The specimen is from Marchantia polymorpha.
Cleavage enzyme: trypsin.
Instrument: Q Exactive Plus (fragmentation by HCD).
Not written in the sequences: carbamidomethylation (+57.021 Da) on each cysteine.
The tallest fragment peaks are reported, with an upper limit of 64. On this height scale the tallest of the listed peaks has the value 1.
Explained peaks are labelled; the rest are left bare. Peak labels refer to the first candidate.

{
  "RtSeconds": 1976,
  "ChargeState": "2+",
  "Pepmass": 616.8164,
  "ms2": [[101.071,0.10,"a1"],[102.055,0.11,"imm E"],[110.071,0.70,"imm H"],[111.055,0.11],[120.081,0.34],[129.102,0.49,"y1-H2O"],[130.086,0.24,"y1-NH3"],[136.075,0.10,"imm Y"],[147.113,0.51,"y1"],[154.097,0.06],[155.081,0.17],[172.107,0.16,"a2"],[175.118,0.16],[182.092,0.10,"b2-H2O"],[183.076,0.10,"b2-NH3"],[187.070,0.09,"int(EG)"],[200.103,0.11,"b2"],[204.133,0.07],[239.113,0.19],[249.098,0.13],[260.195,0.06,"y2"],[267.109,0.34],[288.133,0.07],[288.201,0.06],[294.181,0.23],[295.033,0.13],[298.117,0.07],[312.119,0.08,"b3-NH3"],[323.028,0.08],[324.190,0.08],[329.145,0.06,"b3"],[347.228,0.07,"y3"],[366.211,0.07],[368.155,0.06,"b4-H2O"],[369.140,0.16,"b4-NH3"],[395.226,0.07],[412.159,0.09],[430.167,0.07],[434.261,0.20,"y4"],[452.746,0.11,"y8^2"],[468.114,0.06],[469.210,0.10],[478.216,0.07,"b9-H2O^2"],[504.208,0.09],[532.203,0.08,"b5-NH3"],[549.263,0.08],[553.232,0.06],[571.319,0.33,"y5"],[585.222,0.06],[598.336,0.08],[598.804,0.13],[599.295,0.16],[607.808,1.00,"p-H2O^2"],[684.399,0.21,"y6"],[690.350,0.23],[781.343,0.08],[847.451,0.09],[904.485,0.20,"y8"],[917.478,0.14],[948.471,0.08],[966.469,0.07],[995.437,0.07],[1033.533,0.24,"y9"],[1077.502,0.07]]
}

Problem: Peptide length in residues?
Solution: Residues: 11.

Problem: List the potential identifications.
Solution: QAEGYIHSSLK (confident, 99%)

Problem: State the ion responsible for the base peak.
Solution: The ion observed at m/z 607.808 is p-H2O^2. It represents the whole peptide after loss of water.

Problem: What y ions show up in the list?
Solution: y1, y2, y3, y4, y5, y6, y8 and y9.

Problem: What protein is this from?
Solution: MHD1 domain-containing protein (AXG93_3415s1050, A0A176WGW9), residues 669 to 679; it is shared, with other genes numbering 1.